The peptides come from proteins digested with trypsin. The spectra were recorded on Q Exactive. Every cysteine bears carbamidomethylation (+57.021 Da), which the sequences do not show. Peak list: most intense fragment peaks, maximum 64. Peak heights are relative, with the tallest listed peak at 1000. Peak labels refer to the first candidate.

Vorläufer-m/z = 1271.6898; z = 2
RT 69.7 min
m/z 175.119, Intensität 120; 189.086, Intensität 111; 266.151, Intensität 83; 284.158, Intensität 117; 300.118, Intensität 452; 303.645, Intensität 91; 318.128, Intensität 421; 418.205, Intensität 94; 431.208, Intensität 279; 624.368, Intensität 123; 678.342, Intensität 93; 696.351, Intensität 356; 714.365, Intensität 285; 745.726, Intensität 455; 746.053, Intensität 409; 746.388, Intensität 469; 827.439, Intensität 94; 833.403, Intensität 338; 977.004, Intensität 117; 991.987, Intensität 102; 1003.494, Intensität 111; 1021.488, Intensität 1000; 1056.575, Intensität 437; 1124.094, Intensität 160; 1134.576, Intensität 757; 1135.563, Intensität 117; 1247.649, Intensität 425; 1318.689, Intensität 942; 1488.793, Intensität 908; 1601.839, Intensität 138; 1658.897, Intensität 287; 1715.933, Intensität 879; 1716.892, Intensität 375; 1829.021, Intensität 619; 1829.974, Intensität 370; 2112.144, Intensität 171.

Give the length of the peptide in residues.
Peptide length = 26 residues.

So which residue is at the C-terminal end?
Arginine, i.e. R.

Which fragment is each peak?
y1 +R (175.119), y7 (746.388), y8 +S (833.403), y10 +ST (1021.488), y11 +I (1134.576), y12 +I (1247.649), y13 +A (1318.689), y15 +GI (1488.793), y17 +GL (1658.897), y18 +G (1715.933), y19 +L (1829.021), y22 +PSV (2112.144), y22 2+ (1056.575), b2 +ST (189.086), b3 +E (318.128), b4 +L (431.208), b7 +PSV (714.365), b8 +L (827.439), y10-H2O (1003.494), b3-H2O (300.118), b7-H2O (696.351), internal PSV-H2O (266.151), internal PSV (284.158)

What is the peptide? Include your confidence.
STELPSVLGGLGIAIISTSGGLQTDR - 99%

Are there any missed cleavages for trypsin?
Count: 0.

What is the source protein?
Small ribosomal subunit protein uS8 (rpsH, A0A9R0NRA1), residues 91 to 116.

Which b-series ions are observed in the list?
b2, b3, b4, b7 and b8.